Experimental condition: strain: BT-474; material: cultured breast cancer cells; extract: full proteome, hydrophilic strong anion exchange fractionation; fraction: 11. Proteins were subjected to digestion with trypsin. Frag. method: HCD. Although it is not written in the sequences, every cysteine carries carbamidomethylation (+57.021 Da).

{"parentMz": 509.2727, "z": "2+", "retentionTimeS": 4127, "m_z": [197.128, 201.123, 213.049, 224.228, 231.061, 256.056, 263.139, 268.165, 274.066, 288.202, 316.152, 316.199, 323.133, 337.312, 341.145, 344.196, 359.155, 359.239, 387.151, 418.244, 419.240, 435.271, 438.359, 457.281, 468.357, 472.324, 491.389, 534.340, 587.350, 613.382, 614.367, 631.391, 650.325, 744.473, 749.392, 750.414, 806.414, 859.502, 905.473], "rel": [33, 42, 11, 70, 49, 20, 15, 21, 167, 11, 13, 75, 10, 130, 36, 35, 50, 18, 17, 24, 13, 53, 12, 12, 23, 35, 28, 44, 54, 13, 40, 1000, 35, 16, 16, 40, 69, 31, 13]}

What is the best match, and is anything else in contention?
[+43.0058]-DDIPVFLR
Probability: 99%
Lower-ranked matches: none

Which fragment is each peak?
288.202 = y2; 435.271 = y3; 534.340 = y4; 631.391 = y5; 316.199 = y5^2; 744.473 = y6; 859.502 = y7; 274.066 = b2; 387.151 = b3; 418.244 = y3-17; 614.367 = y5-17; 256.056 = b2-18; 359.155 = a3; 197.128 = internal-PV; 344.196 = internal-PVF; 457.281 = internal-IPVF

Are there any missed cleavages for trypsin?
Zero missed sites.

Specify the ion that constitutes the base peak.
You are looking at y5 at m/z 631.391, which corresponds to the last 5 residues (PVFLR), charge 1+.

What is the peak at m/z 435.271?
m/z 435.271 is labelled y3, which refers to the last 3 residues (FLR), charge 1+.

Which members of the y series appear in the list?
y2, y3, y4, y5, y6 and y7.